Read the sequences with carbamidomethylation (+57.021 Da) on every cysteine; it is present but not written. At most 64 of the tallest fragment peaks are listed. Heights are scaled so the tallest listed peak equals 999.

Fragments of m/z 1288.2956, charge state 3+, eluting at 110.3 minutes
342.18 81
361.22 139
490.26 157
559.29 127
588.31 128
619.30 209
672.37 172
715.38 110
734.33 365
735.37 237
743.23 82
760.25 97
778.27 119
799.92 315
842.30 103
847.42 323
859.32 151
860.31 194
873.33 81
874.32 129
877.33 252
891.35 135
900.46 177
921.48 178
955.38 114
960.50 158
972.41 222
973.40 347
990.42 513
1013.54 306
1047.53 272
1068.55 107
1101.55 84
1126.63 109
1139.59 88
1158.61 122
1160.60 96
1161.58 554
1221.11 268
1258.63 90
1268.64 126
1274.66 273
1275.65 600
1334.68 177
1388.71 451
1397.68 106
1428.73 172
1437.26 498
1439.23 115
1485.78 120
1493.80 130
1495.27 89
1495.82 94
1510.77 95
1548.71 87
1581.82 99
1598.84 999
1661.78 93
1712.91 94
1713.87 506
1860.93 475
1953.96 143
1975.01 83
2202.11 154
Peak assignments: y3 361.22, y4 490.26, y5 619.30, y6 734.33, y7 847.42, y8 960.50, y9 1047.53, y10 1161.58, y11 1274.66, y12 1388.71, y14 1598.84, y14^2 799.92, y15 1713.87, y16 1860.93, y20 2202.11, y20^2 1101.55, y27^2 1493.80, b7 778.27, b8 877.33, b9 990.42, b14 1548.71, b15 1661.78, y14-NH3 1581.82, y26-NH3^2 1428.73, b7-H2O 760.25, b8-H2O 859.32, b8-NH3 860.31, b9-H2O 972.41, b9-NH3 973.40, internal-NLN 342.18, internal-PSNFL 559.29, internal-PSNFLL 672.37
Possible identities:
1. VNSDCDSVLPSNFLLGGNIFDPLNLNSLLDEEVSR	0.99
Elemental formula: C167H264N44O59S | Calculated monoisotopic mass: 3861.8731 Da | Backbone bonds with an ion: 18 of 34 | Protein match: 7SK snRNA methylphosphate capping enzyme (MEPCE, Q7L2J0) | Protein positions: 173-207 | Species: Homo sapiens | Observed mass: 3861.865 Da

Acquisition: The specimen is from Homo sapiens. Conditions of this sample: strain: U2OS; treatment: untreated; time: 0 h; extract: His10-SUMO-2 conjugate purification (denaturing). The digesting enzyme was trypsin. Precursor fragmentation: HCD.